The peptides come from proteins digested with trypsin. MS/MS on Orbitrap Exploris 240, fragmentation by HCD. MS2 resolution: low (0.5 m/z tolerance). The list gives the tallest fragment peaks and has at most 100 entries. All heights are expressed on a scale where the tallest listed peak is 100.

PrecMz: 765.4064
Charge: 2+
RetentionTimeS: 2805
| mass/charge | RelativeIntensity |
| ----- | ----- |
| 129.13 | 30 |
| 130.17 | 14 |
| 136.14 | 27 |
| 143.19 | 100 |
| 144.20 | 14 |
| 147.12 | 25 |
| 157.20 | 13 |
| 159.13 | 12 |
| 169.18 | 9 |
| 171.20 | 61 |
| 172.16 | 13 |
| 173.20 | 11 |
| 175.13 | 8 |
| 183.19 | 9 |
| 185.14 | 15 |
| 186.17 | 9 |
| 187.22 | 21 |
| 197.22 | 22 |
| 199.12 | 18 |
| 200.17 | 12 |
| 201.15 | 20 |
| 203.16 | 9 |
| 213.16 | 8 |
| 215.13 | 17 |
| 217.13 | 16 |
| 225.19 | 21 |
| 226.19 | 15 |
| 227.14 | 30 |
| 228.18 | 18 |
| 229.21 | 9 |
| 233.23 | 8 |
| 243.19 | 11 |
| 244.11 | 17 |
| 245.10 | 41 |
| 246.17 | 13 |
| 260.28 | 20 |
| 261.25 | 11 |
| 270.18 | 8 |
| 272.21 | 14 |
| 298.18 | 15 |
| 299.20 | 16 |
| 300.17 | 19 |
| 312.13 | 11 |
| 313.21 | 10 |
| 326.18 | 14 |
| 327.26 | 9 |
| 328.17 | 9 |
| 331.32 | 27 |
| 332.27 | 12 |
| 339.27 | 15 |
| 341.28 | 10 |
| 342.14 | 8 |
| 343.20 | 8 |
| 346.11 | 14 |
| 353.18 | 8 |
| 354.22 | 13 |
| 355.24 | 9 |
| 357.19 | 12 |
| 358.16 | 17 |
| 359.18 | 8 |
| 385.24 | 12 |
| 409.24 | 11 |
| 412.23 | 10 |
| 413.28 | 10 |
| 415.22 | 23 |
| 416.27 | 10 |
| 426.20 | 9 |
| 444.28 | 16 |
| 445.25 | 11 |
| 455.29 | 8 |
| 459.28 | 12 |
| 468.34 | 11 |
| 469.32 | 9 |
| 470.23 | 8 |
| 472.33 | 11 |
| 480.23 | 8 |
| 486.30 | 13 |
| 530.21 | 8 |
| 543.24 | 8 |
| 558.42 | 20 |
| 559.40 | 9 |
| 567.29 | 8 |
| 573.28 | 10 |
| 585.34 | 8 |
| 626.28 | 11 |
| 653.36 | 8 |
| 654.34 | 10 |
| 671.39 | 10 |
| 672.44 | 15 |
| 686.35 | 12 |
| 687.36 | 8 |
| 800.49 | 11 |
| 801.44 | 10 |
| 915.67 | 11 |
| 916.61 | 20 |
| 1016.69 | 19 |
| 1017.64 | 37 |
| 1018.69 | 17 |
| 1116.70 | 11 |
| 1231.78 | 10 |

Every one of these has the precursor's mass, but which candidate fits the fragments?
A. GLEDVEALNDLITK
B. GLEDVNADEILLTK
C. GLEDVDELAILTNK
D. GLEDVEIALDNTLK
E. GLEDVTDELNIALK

Candidate E. Match counts for b and y ions: 8 for A, 7 for B, 7 for C, 8 for D and 12 for E.

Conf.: very high, 99%
Ions assigned: 129.13 is y1-H2O | 143.19 is a2 | 147.12 is y1 | 171.20 is b2 | 243.19 is y2-NH3 | 260.28 is y2 | 272.21 is a3 | 300.17 is b3 | 331.32 is y3 | 415.22 is b4 | 444.28 is y4 | 486.30 is a5 | 558.42 is y5 | 559.40 is y5 13C | 653.36 is y6-H2O | 671.39 is y6 or y12-H2O^2+ | 800.49 is y7 | 915.67 is y8 | 1016.69 is y9